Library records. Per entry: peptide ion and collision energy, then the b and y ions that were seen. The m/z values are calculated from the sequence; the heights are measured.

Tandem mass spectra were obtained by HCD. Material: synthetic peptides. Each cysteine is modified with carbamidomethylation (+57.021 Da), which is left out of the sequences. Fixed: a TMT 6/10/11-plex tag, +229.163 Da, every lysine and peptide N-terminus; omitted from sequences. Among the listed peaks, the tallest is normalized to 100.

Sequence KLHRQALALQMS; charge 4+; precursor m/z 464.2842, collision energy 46
1305.85=4 = b7
1192.77=6 = b6
1121.73=7 = b5
837.57=5 = b3
700.51=5 = b2
688.95=32 = b8++
653.43=83 = b7++
596.89=100 = b6++
587.43=18 = b1
561.37=45 = b5++
497.34=41 = b4++
459.63=28 = b8+++
435.96=63 = b7+++
419.29=25 = b3++
398.26=75 = b6+++
374.58=33 = b5+++
350.76=24 = b2++
331.90=34 = b4+++
294.22=38 = b1++
237.09=18 = y2
106.05=65 = y1

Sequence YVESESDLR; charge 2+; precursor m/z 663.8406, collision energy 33
1039.48=22 = b7
934.45=2 = y8
837.42=3 = b5
835.38=1 = y7
708.38=2 = b4
706.34=2 = y6
621.34=5 = b3
492.30=4 = b2
490.26=3 = y4
393.23=7 = b1
288.20=100 = y2
175.12=9 = y1

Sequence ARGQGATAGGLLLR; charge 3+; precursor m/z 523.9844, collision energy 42
1169.66=4 = b11
1113.64=4 = y12
1056.57=12 = b10
999.55=1 = b9
928.56=6 = y10
871.54=6 = y9
800.50=17 = y8
770.45=2 = b6
699.45=29 = y7
698.42=5 = b13++
642.39=8 = b4
641.88=10 = b12++
635.37=1 = y13++
628.41=42 = y6
585.33=43 = b11++
528.79=100 = b10++
514.33=13 = b3
500.28=22 = b9++
471.77=9 = b8++
457.31=1 = b2
436.25=12 = b7++
401.29=8 = y3
385.73=5 = b6++
350.21=6 = b5++
321.70=2 = b4++
301.21=4 = b1
288.20=7 = y2
257.67=3 = b3++
229.16=7 = b2++
175.12=66 = y1

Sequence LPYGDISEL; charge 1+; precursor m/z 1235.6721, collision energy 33
1104.58=11 = b8
975.53=9 = b7
893.43=36 = y8
888.50=14 = b6
796.37=1 = y7
775.42=76 = b5
660.39=7 = b4
603.37=15 = b3
440.31=9 = b2
348.18=3 = y3
343.25=100 = b1

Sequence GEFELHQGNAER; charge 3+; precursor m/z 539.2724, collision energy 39
942.49=3 = b6
924.46=3 = y8
811.38=16 = y7
805.43=44 = b5
692.35=100 = b4
674.32=61 = y6
656.83=3 = b10++
621.31=3 = b9++
563.30=25 = b3
546.26=52 = y5
535.78=4 = b7++
527.26=1 = y9++
489.24=5 = y4
471.75=7 = b6++
462.74=3 = y8++
416.23=21 = b2
406.19=20 = y7++
375.20=3 = y3
304.16=3 = y2
287.19=2 = b1
175.12=23 = y1

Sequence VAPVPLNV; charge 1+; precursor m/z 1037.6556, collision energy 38
596.40=25 = b4
497.33=30 = b3
442.27=21 = y4
400.28=100 = b2
345.21=3 = y3
329.24=82 = b1
232.13=19 = y2